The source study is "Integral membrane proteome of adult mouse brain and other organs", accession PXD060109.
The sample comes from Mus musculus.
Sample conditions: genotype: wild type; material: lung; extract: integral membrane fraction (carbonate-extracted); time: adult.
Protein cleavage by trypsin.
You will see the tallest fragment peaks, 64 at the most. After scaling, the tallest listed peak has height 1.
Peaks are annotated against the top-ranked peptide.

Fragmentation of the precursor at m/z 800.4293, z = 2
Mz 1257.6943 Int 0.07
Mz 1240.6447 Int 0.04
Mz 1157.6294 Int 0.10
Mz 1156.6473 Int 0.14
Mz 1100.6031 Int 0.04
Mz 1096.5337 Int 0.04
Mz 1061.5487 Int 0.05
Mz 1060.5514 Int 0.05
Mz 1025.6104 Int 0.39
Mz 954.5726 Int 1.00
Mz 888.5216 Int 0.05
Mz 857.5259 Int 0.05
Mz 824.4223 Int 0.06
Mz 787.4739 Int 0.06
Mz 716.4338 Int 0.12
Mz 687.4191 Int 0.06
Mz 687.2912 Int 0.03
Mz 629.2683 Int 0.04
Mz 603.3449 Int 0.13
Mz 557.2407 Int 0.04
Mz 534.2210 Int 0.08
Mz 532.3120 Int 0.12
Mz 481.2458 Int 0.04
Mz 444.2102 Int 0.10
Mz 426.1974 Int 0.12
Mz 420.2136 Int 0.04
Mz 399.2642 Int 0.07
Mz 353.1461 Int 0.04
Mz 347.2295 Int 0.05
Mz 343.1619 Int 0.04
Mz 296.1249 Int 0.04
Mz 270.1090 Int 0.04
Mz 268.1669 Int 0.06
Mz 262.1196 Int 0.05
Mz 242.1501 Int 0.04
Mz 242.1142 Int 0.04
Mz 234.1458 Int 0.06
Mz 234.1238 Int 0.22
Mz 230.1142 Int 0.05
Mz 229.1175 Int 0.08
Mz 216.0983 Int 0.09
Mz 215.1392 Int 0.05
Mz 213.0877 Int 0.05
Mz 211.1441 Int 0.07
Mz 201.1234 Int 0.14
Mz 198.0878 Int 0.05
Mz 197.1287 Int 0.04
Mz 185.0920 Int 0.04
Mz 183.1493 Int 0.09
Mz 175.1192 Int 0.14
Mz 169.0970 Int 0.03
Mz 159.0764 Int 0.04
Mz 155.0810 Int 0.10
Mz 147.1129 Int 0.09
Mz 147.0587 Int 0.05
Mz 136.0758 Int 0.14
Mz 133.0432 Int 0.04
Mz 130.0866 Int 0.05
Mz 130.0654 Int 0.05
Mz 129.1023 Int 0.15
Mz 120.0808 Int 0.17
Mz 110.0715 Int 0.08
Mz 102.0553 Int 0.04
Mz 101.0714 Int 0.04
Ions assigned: 175.1192: y1 +R, 687.4191: y6, 857.5259: y8 +GL, 954.5726: y9 +P, 1025.6104: y10 +A, 1156.6473: y11 +M, 1257.6943: y12 +T, 229.1175: b2 +DL, 343.1619: b3 +N, 444.2102: b4 +T, 426.1974: b4-H2O, 557.2407: b5-H2O, 629.2683: b6-NH3, 201.1234: a2, 155.0810: int. PG, 169.0970: int. AP, 197.1287: int. LT-H2O, 198.0878: int. NT-H2O, 215.1392: int. LT, 216.0983: int. NT, 242.1501: int. IQ, 268.1669: int. PGL, 101.0714: immonium Q
Rank 1: DLNTMAPGLTIQAVR
Certainty: very strong
Mods: none; Chemical formula: C68H118N20O22S; Calculated mass: 1598.8450 Da; Bond coverage: 8 of 14; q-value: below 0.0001; Protein match: Erlin-1 (Erlin1, Q91X78); Residues: 157-171; Protein's organism: Mus musculus; Observed mass: 1598.844 Da; Order taken from the database: D1-L2, G8-L9, T10-V14